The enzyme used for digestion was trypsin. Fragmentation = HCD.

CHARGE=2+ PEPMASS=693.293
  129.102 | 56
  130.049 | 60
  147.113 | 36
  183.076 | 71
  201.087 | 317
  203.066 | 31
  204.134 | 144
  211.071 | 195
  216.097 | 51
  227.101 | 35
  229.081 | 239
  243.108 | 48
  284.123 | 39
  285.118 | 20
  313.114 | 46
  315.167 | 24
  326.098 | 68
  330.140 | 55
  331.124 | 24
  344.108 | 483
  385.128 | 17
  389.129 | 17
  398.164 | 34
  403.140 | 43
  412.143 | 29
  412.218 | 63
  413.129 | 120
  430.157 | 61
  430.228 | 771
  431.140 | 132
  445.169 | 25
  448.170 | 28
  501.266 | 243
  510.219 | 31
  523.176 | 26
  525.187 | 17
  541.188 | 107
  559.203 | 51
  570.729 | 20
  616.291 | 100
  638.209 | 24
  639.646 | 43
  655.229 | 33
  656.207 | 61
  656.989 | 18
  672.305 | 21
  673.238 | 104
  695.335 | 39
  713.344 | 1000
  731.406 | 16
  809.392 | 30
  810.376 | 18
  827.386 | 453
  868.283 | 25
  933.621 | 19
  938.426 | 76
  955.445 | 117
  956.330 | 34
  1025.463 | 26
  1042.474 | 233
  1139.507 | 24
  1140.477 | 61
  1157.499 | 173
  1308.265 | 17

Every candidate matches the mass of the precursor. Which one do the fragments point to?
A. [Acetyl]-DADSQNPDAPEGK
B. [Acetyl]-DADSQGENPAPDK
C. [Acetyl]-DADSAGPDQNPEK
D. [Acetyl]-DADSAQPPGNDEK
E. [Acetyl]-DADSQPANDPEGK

A: [Acetyl]-DADSQNPDAPEGK.

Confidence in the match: very strong, 99%
Peak labels: 129.102 = y(1)-H2O, 130.049 = a(1), 147.113 = y(1), 201.087 = a(2), 203.066 = internal DS, 204.134 = y(2), 211.071 = b(2)-H2O, 216.097 = internal SQ, 227.101 = internal PE, 229.081 = b(2), 243.108 = internal QN, 284.123 = internal PDA, 313.114 = internal DSQ-H2O, 315.167 = y(3)-H2O, 326.098 = b(3)-H2O, 330.140 = internal SQN, 331.124 = internal DSQ, 344.108 = b(3), 398.164 = internal NPDA, 412.218 = y(4)-H2O, 413.129 = b(4)-H2O, 430.228 = y(4), 431.140 = b(4), 445.169 = internal DSQN, 501.266 = y(5), 510.219 = internal PDAPE, 541.188 = b(5)-H2O, 559.203 = b(5), 616.291 = y(6), 655.229 = b(6)-H2O, 656.207 = b(6)-NH3, 673.238 = b(6), 695.335 = y(7)-H2O, 713.344 = y(7), 827.386 = y(8), 938.426 = y(9)-NH3, 955.445 = y(9), 1042.474 = y(10), 1140.477 = y(11)-NH3, 1157.499 = y(11)